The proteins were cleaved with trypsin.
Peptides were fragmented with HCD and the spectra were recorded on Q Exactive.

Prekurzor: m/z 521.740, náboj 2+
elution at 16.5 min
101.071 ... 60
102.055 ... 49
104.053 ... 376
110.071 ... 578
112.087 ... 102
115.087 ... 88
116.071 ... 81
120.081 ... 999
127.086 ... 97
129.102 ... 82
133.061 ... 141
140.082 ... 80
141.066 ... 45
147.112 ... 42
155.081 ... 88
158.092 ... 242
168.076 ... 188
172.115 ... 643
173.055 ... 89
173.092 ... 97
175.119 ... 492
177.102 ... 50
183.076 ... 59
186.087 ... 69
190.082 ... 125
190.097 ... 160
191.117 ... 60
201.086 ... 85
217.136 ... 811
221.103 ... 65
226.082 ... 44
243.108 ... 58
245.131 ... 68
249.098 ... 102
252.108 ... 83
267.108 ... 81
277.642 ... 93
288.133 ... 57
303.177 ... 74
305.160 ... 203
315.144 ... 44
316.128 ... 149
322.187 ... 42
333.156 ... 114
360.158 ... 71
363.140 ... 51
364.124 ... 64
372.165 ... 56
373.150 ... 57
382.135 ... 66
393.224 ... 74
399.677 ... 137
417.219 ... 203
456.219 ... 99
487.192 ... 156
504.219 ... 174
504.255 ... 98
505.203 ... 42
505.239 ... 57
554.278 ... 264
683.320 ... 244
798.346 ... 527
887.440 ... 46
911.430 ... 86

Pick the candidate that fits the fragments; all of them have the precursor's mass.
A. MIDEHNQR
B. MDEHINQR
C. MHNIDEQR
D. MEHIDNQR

MIDEHNQR, labeled A. Matched ions (b and y): 12 for A, 5 for B, 4 for C and 5 for D.

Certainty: almost certain, 99%
Interpreted peaks: y1+ +R = 175.119, y2+ +Q = 303.177, y3+ +N = 417.219, y4+ +H = 554.278, y4++ = 277.642, y5+ +E = 683.320, y6+ +D = 798.346, y6++ = 399.677, y7+ +I = 911.430, y7++ = 456.219, b2+ +MI = 245.131, b3+ +D = 360.158, y1-NH3+ = 158.092, y5-H2O++ = 333.156, a2+ = 217.136, int. NQ = 243.108, int. EH-H2O = 249.098, int. HN = 252.108, int. EH = 267.108, int. DEH-H2O = 364.124, int. DEH = 382.135, immonium Q = 101.071, immonium E = 102.055, immonium M = 104.053, immonium H = 110.071, immonium R-NH3 = 112.087